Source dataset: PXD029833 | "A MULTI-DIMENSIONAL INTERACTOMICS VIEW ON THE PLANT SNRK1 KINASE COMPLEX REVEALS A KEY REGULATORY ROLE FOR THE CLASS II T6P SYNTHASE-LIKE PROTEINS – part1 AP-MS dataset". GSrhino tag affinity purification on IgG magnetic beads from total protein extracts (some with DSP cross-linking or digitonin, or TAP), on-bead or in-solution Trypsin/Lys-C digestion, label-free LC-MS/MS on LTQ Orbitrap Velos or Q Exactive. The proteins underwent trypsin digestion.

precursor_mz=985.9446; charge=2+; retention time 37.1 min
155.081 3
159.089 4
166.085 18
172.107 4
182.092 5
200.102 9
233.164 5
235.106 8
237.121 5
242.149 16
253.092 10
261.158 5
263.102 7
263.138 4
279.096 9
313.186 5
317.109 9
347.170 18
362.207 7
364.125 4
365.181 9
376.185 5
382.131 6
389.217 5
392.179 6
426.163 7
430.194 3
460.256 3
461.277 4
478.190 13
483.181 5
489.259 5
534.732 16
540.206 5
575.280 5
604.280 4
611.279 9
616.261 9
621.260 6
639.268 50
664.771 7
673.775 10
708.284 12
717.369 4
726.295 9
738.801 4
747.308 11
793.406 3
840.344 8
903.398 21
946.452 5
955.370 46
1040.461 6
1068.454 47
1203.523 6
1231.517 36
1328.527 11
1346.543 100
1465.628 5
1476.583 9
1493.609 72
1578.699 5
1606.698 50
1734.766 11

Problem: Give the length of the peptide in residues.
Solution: Peptide length = 17 residues.

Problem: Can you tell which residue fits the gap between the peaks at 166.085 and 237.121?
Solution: The step is 71.036; alanine (A) has residue mass 71.037 and matches it.

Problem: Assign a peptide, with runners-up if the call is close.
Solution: HDETGVSNDLYDFLQAF (99%)

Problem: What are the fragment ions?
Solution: 166.085: y1, 172.107: int QA-CO, 200.102: int QA, 233.164: int FL-CO, 235.106: int DF-CO, 237.121: y2, 242.149: int LQ, 253.092: b2, 261.158: int FL, 263.102: int DF, 279.096: int YD, 313.186: int LQA, 317.109: int SND, 347.170: y3-H2O, 364.125: b3-H2O, 365.181: y3, 376.185: int DFL, 382.131: b3, 389.217: int FLQ, 392.179: int DLY, 426.163: int YDF, 430.194: int SNDL, 460.256: y4-H2O, 478.190: b9++, 483.181: b4, 534.732: b10++, 540.206: b5, 611.279: a6, 616.261: b11++, 621.260: b6-H2O, 639.268: b6, 664.771: b12-H2O++, 673.775: b12++, 708.284: b7-H2O, 726.295: b7, 738.801: b13-NH3++, 747.308: b13++, 840.344: b8, 903.398: b16++, 955.370: b9, 1040.461: a10, 1068.454: b10, 1203.523: a11, 1231.517: b11, 1328.527: b12-H2O, 1346.543: b12, 1476.583: b13-NH3, 1493.609: b13, 1578.699: a14, 1606.698: b14, 1734.766: b15

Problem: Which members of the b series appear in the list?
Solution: b2, b3, b4, b5, b6, b7, b8, b9, b10, b11, b12, b13, b14, b15 and b16.

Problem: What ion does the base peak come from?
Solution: m/z 1346.543 = b12; the first 12 residues (HDETGVSNDLYD), charge 1+.

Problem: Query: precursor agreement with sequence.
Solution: The calculated m/z is 985.9420, so the error is +2.7 ppm.

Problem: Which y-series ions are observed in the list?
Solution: y1, y2 and y3.